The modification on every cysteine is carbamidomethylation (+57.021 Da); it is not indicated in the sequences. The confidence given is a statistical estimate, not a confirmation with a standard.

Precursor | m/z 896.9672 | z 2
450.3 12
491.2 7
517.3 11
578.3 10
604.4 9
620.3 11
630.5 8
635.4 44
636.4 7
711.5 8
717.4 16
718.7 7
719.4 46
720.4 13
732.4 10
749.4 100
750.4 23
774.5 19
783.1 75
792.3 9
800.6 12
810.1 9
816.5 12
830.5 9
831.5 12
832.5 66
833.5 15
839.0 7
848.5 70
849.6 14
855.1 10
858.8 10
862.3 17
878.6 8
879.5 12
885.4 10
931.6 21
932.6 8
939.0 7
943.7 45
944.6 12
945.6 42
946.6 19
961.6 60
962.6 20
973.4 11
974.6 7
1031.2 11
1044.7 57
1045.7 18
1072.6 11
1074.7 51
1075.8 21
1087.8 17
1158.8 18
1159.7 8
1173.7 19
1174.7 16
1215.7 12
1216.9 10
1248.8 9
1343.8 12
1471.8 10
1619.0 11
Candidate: IDPYMVILVNGQQFR - confident
Mods: none | Molecular formula: C82H129N21O22S | Mass error: -8.0 ppm | Intensity explained: 71% | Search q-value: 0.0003 | Protein match: Uncharacterized protein (CHLRE_16g685573v5, A8JBB0) | Residues: 27-41 | Neutral mass: 1791.920 Da | Stretches of unproven order: I1-D2, P3-M5
Assignments: 749.4 y6; 783.1 y13++; 848.5 y7; 832.5 b7; 961.6 y8; 1044.7 b9; 1074.7 y9; 719.4 b6; 635.4 y5; 945.6 b8; 750.4 y6 M+1; 1075.8 y9 M+1; 962.6 y8 M+1; 1173.7 y10; 946.6 b8 M+1; 1158.8 b10; 1045.7 b9 M+1; 1174.7 y10 M+1; 833.5 b7 M+1; 849.6 y7 M+1; 720.4 b6 M+1; 1215.7 b11; 450.3 y3; 831.5 y14-H2O++ or y7-NH3; 1343.8 b12; 620.3 b5; 1619.0 b14; 732.4 y6-NH3; 578.3 y4; 1471.8 b13; 830.5 y7-H2O; 1159.7 b10 M+1; 636.4 y5 M+1

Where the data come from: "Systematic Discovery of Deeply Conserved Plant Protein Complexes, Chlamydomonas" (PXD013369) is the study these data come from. Derived from Chlamydomonas reinhardtii. Recorded for this sample: run type: fraction series; strain: UTEX 2337 (cell wall-less); material: whole cells; extract: nuclear extract (CelLytic PN kit); method: size exclusion fractionation (BioSep-SEC-s4000), Orbitrap Fusion; fraction: 34. The digest was prepared with trypsin. Fragment m/z values are accurate only to about 0.5.